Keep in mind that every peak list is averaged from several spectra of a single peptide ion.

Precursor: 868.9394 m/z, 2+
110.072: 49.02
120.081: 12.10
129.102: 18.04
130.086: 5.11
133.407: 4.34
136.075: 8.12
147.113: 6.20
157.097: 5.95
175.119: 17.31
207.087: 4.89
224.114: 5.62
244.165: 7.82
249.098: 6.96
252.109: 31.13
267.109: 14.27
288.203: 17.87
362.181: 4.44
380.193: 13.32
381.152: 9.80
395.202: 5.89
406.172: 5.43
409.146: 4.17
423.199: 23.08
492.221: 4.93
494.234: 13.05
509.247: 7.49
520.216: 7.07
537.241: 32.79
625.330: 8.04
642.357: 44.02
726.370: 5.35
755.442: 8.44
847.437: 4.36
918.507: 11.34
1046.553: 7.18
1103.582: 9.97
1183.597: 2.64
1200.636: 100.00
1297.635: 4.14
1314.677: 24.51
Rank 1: (+43.01)-LEHNPGQYIPQELR
Match confidence: secure
Modified residues: carbamylation on the N-terminus
Chemical formula: C76H117N23O24
Intensity explained: 83%
Taxon: Escherichia coli
Assigned peaks: 1200.636: y10, 110.072: imm(H), 642.357: y5, 537.241: b4, 252.109: int HN, 1314.677: y11, 423.199: b3, 129.102: a1, 288.203: y2, 175.119: y1, 267.109: int EH, 918.507: y7, 1103.582: y9, 381.152: int EHN, 755.442: y6, 136.075: imm(Y), 625.330: y5-NH3, 509.247: a4, 1046.553: y8, 520.216: b4-NH3, 249.098: int EH-H2O, 157.097: b1, 395.202: a3, 224.114: int HN-CO, 726.370: y12++

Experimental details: Organism of origin: Escherichia coli. The fragmentation method was HCD.